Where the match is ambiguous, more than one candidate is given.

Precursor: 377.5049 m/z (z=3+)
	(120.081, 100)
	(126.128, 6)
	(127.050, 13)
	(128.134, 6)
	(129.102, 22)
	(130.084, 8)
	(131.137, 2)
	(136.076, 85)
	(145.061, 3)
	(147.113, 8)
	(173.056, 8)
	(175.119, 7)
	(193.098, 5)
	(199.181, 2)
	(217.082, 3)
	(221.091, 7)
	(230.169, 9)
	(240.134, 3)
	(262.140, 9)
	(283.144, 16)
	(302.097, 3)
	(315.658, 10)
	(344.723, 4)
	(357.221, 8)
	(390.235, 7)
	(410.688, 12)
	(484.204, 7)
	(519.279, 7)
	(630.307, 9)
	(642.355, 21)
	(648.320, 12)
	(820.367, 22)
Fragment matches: F immonium (120.08) | y1-H2O (129.10) | y1-NH3 (130.08) | Y immonium (136.08) | internal-GD-CO (145.06) | y1 (147.11) | internal-GD (173.06) | internal-YG-CO (193.10) | internal-YG (221.09) | y2 (262.14) | a2 (283.14) | internal-GDE (302.10) | y5-H2O++ (315.66) | y3 (390.24) | y7++ (410.69) | y4 (519.28) | y5-H2O (630.31) | y5 (648.32) | y7 (820.37)
Match: FYGDEEKDK (very strong, 99%)
Molecular formula: C50H71N11O19
Cleavages seen: 6 of 8
Organism: Homo sapiens
Precursor neutral mass: 1129.493 Da
Stretches of unproven order: F1-Y2, G3-D4

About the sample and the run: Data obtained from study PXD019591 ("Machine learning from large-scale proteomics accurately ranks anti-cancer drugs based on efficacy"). Origin (species): Homo sapiens. Sample details: material: cancer cell line. Proteolytic enzyme: trypsin. Tandem mass spectra were obtained on Q Exactive Plus.